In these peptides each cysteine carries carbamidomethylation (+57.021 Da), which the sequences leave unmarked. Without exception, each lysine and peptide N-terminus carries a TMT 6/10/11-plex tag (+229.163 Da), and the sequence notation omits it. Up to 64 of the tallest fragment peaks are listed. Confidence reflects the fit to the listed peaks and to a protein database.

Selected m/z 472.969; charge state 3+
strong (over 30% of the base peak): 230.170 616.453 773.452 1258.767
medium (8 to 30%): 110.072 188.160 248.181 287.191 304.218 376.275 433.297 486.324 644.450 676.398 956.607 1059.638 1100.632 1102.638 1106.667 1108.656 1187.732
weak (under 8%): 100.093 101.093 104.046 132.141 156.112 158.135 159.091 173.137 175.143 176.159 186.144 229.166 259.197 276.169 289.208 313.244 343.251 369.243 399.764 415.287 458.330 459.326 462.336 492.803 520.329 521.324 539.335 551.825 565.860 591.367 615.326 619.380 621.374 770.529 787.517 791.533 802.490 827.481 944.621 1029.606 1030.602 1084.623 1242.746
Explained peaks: y1 +K 376.275, y2 +G 433.297, y3 +W 619.380, y4 +G 676.398, y5 +P 773.452, y6++ +K 565.860, b1 +G 287.191, b2 +K 644.450, b4++ +PG 399.764, b5++ +W 492.803, b6++ +G 521.324, y2-H2O 415.287, a1 259.197, a2 616.453, imm. W 159.091, cleaved tag 230.170
Matches: {"GKPGWGK": 0.99}
PTMs: only the fixed ones; Formula: C58[13C]12H112N13[15N]3O14; Monoisotopic mass: 1415.8858 Da; Matched intensity: 49%; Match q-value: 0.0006; Protein: Nuclear respiratory factor 1 (NRF1, Q16656); Taxon: Homo sapiens; Order taken from the database: none

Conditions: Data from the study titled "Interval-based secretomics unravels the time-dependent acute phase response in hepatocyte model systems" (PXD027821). Organism of origin: Homo sapiens. Sample conditions: material: secretome (cell culture supernatant). The digest was prepared with trypsin. MS/MS acquired on Q Exactive.